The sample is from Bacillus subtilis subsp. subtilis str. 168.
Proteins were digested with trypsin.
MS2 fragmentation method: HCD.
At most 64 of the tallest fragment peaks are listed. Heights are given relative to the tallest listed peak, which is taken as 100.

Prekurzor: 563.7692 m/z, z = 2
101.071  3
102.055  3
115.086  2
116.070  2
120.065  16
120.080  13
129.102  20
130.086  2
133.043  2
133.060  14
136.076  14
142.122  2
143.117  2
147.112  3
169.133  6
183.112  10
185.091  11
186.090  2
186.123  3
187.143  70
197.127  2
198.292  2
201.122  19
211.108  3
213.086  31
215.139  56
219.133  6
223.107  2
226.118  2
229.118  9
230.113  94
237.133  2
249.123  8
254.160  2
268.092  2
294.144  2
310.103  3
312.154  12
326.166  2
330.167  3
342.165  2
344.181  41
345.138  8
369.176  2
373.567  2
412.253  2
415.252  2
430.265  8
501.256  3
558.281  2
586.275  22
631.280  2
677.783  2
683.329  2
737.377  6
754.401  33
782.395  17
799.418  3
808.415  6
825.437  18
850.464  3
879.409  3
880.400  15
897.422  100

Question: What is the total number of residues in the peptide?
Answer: Residue count: 11.

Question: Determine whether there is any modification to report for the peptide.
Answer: No reportable modification.

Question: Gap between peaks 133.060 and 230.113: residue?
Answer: With a residue mass of 97.053, proline (P) matches the gap of 97.053.

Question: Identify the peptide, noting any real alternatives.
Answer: RPGSMGPVDPN - 99%

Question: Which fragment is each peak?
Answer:
| m/z | ion |
|---|---|
| 133.060 | y1 +N |
| 230.113 | y2 +P |
| 345.138 | y3 +D |
| 254.160 | b2 +RP |
| 586.275 | b6 |
| 683.329 | b7 +P |
| 342.165 | b7²⁺ |
| 782.395 | b8 +V |
| 897.422 | b9 +D |
| 213.086 | y2-NH3 |
| 237.133 | b2-NH3 |
| 879.409 | b9-H2O |
| 880.400 | b9-NH3 |
| 558.281 | a6 |
| 754.401 | a8 |
| 169.133 | internal-PV-CO |
| 197.127 | internal-PV |
| 312.154 | internal-PVD |
| 369.176 | internal-GPVD |

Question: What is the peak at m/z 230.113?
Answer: m/z 230.113 = y2; the last 2 residues (PN), charge 1+.

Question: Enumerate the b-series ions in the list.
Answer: b2, b6, b7, b8 and b9.